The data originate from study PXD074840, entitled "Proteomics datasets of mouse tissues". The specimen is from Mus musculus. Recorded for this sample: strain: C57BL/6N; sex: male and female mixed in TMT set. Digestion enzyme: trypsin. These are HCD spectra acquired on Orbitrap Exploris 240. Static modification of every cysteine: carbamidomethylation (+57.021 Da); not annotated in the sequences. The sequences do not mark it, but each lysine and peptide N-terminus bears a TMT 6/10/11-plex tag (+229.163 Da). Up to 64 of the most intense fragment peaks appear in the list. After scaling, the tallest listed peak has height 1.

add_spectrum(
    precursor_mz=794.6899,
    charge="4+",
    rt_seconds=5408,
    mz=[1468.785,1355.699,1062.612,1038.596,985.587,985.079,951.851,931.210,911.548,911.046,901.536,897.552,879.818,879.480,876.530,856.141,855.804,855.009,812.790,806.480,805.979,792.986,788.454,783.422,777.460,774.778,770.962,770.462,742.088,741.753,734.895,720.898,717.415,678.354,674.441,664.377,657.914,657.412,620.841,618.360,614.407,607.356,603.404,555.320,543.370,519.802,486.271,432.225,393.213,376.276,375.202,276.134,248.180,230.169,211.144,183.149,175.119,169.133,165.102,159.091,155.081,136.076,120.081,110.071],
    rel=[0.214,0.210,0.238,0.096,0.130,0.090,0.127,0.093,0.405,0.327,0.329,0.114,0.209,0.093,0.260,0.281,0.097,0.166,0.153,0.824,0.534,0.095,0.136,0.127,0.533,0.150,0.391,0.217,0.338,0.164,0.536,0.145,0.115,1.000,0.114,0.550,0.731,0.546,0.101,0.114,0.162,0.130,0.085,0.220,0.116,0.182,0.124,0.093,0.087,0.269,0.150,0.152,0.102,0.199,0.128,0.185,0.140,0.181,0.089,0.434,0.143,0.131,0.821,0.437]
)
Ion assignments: 110.071 = imm. H, 120.081 = imm. F, 155.081 = internal GP, 159.091 = imm. W, 175.119 = y1+, 183.149 = internal IP-CO, 211.144 = internal IP, 230.169 = whole tag, 393.213 = internal PPPT, 519.802 = b7++, 555.320 = b8++, 607.356 = y5+, 620.841 = b9++, 664.377 = y6+, 678.354 = b10++, 717.415 = b4+, 734.895 = b11++, 777.460 = y7+, 783.422 = b12++, 788.454 = b5+, 876.530 = y8+, 901.536 = b6+, 1038.596 = b7+, 1062.612 = y9+, 1355.699 = b10+, 1468.785 = b11+
ID: LCTLALHAMDIPPPTGPVWVLGATFIR
Confidence: firm
Molecular formula: C145[13C]4H236N35[15N]O36S2
Monoisotopic mass: 3174.7289 Da
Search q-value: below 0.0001
From protein: Renin-1 (Ren1, P06281)
Protein positions: 357-383
Organism: Mus musculus
Measured neutral mass: 3174.730 Da